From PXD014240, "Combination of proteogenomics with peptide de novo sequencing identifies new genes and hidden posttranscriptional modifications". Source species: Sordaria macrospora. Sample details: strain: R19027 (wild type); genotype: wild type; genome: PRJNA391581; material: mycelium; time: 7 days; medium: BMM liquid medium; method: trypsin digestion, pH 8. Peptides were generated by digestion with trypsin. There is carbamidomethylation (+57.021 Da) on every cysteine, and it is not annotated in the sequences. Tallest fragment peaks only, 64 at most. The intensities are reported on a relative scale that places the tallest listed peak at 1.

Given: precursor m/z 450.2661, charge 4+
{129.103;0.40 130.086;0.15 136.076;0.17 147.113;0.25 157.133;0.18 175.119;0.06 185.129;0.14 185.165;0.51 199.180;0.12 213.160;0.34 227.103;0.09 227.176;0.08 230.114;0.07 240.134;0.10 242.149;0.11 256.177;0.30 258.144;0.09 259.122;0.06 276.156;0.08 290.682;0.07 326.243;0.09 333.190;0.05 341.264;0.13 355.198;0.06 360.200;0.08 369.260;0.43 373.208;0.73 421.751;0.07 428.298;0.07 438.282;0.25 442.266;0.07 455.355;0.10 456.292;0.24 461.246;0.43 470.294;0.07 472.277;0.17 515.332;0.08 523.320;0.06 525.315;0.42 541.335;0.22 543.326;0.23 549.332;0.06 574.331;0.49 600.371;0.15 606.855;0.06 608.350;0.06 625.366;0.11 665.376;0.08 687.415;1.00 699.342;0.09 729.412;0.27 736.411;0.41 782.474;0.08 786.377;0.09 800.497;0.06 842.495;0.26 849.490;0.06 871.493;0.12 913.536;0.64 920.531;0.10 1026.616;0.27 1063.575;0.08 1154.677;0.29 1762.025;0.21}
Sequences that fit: {"RVISSTGAIALEKVPEK": "near certain"}
Modifications: none
Molecular formula: C79H140N22O25
Monoisotopic mass: 1797.0360 Da
Precursor mass error: -0.4 ppm
Matched intensity: 55%
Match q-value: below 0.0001
Taxon: Sordaria macrospora
Neutral mass: 1797.035 Da
Interpreted peaks: 129.103 (y1-H2O), 130.086 (y1-NH3), 147.113 (y1), 157.133 (internal AI-CO), 185.129 (internal AI), 227.103 (internal PE), 230.114 (internal TGA), 242.149 (internal GAI), 256.177 (b2), 258.144 (y2-H2O), 276.156 (y2), 341.264 (a3), 355.198 (y3-H2O), 369.260 (b3), 373.208 (y3), 421.751 (y7^2), 428.298 (a4), 438.282 (b4-H2O), 442.266 (internal ALEK), 456.292 (b4), 470.294 (internal LEKV), 472.277 (y4), 515.332 (a5), 525.315 (b5-H2O), 543.326 (b5), 549.332 (y10^2), 600.371 (y5), 729.412 (y6), 842.495 (y7), 913.536 (y8), 1026.616 (y9), 1154.677 (y11)
Likely co-fragmented peptide: VIIITGGAR/2 at m/z 450.29, with 175.119 (y1), 213.160 (b2), 326.243 (b3), 360.200 (y4), 461.246 (y5), 574.331 (y6), 687.415 (y7), 800.497 (y8)